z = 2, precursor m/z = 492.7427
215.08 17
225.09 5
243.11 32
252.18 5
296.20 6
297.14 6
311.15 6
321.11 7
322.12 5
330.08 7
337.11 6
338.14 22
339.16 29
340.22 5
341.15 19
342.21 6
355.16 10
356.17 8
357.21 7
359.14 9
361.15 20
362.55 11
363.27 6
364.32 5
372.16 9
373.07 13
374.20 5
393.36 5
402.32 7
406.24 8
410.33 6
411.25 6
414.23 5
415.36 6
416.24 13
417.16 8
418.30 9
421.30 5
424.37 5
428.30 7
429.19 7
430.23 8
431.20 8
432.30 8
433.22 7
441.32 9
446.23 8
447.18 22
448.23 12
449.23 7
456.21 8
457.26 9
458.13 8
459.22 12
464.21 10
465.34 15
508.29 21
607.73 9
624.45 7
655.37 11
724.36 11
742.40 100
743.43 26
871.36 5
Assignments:
  361.15 y3
  508.29 y4
  655.37 y5
  742.40 y6
  871.36 y7
  243.11 b2
  624.45 b5
  724.36 y6-H2O
  225.09 b2-H2O
  459.22 b4-H2O
  215.08 a2
  743.43 y6 13C
Interpretation: LESFFGER, confident
Chemical formula: C45H65N11O14 | Monoisotopic mass: 983.4712 Da | Mass error: -0.4 ppm | Backbone bonds with an ion: 5 of 7 | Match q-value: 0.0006 | Source protein: Uncharacterized protein (TCDM_02519, V5BLG8)

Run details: The sample was prepared from Trypanosoma cruzi Dm28c. Conditions of this sample: strain: Dm28c; genotype: wild type. Proteolysis: trypsin. Measured on LTQ Orbitrap XL ETD. Fragment m/z values are accurate only to about 0.5.